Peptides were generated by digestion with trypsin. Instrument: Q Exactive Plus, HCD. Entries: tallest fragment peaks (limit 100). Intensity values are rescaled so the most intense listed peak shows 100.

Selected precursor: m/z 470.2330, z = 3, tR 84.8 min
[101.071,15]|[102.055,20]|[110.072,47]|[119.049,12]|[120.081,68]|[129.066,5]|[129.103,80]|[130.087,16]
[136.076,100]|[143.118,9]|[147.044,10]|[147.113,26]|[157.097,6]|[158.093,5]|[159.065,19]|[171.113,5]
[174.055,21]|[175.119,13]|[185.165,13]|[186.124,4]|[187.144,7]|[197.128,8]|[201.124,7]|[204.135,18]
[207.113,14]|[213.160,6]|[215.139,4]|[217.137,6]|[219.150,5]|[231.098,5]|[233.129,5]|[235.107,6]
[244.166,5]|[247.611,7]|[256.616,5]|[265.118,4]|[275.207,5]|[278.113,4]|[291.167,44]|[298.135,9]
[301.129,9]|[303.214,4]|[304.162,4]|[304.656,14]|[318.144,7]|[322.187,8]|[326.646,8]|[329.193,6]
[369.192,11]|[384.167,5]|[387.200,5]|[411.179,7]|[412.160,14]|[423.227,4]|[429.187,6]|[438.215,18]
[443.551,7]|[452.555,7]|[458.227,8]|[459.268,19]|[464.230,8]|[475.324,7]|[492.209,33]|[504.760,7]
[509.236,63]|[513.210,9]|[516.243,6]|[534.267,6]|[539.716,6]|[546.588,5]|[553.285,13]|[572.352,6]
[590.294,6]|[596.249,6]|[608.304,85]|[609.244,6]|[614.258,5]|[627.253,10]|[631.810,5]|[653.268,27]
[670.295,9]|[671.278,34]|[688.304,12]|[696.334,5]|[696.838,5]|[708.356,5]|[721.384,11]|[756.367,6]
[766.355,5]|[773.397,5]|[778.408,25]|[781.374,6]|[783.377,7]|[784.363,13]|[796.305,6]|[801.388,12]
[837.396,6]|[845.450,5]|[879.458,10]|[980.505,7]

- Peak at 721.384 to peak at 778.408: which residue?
  Subtraction gives 57.024, which matches the residue mass of glycine (G) (57.021).

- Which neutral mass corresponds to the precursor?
  It is 1407.677 Da, since (m/z − 1.00728) × 3 gives that value.

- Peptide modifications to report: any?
  Reportable modification: yes; dioxidation on W9.

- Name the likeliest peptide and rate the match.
  QYHTTGLVW(diox)SGK
How sure: 90%
Competing matches: none

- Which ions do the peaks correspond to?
  a1 = 101.071 | imm H = 110.072 | y1-H2O = 129.103 | y1-NH3 = 130.087 | imm Y = 136.076 | int GL-CO = 143.118 | y1 = 147.113 | int GL = 171.113 | int LV-CO = 185.165 | y2-H2O = 186.124 | y2 = 204.135 | int LV = 213.160 | b4-H2O^2 = 256.616 | y3 = 291.167 | int YH = 301.129 | y5^2 = 304.656 | int VW(diox) = 318.144 | b3-H2O = 411.179 | b3-NH3 = 412.160 | b3 = 429.187 | p-H2O^3 = 464.230 | y4-NH3 = 492.209 | y4 = 509.236 | b4-NH3 = 513.210 | y5-H2O = 590.294 | y5 = 608.304 | b5-NH3 = 614.258 | y11-H2O^2 = 631.810 | b6-H2O = 670.295 | b6-NH3 = 671.278 | b6 = 688.304 | y6 = 721.384 | a7 = 773.397 | y7 = 778.408 | b7-H2O = 783.377 | b7-NH3 = 784.363 | b7 = 801.388 | y8 = 879.458 | y9 = 980.505

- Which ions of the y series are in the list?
  y1, y2, y3, y4, y5, y6, y7, y8 and y9.

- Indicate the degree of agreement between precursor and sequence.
  -0.8 ppm, based on a calculated m/z of 470.2334.